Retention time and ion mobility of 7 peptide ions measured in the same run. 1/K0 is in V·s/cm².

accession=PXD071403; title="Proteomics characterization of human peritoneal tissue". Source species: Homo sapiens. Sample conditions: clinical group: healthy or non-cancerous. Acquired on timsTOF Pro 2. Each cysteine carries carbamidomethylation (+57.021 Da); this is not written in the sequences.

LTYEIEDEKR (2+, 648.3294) RT 24.4 min; 1/K0 = 0.962
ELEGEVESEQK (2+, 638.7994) RT 19.0 min; 1/K0 = 0.951
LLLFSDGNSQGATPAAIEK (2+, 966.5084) RT 66.2 min; 1/K0 = 1.110
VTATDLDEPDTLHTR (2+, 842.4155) RT 31.0 min; 1/K0 = 1.082
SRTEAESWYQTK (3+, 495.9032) RT 23.9 min; 1/K0 = 0.804
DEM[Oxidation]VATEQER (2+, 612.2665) RT 13.8 min; 1/K0 = 0.890
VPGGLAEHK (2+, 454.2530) RT 9.3 min; 1/K0 = 0.773